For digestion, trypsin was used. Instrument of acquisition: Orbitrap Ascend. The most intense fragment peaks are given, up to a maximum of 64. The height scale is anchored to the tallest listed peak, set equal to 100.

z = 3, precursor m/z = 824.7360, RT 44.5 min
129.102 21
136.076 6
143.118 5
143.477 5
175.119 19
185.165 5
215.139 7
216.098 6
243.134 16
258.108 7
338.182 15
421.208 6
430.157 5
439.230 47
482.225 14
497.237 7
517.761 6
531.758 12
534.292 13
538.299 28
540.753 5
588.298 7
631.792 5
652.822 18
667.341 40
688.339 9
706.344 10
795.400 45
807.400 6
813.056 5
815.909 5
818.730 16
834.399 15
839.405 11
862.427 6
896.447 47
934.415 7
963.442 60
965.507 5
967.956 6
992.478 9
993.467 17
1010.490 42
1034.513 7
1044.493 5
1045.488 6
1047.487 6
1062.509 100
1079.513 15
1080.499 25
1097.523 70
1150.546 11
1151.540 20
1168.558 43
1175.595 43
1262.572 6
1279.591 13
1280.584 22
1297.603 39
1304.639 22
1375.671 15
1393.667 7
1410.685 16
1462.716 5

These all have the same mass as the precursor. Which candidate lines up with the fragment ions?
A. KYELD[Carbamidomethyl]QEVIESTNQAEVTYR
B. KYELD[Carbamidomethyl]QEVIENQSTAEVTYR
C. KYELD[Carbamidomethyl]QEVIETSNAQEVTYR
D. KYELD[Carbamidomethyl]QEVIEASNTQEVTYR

KYELD[Carbamidomethyl]QEVIEASNTQEVTYR, listed as D.

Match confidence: 0.90
Annotated peaks: 175.12: y1 +R, 338.18: y2 +Y, 439.23: y3 +T, 538.30: y4 +V, 667.34: y5 +E, 795.40: y6 +Q, 896.45: y7 +T, 1010.49: y8 +N, 1097.52: y9 +S, 1168.56: y10 +A, 1297.60: y11 +E, 1410.69: y12 +I, 421.21: b3 +KYE, 534.29: b4 +L, 706.34: b5 +D[Carbamidomethyl], 834.40: b6 +Q, 963.44: b7 +E, 482.23: b7++, 1062.51: b8 +V, 531.76: b8++, 1175.60: b9 +I, 588.30: b9++, 1304.64: b10 +E, 652.82: b10++, 1375.67: b11 +A, 688.34: b11++, 1462.72: b12 +S, 839.41: b14++ +NT, 967.96: b16++ +QE, 992.48: y8-H2O, 993.47: y8-NH3, 497.24: y8-NH3++, 1079.51: y9-H2O, 1080.50: y9-NH3, 540.75: y9-NH3++, 1150.55: y10-H2O, 1151.54: y10-NH3, 1279.59: y11-H2O, 1280.58: y11-NH3, 1393.67: y12-NH3, 1044.49: b8-H2O, 1045.49: b8-NH3, 1034.51: a8, 818.73: parent-H2O+++, 215.14: internal-EL-CO, 216.10: internal-NT, 243.13: internal-EL, 258.11: internal-QE, 430.16: internal-D[Carbamidomethyl]QE, 136.08: imm Y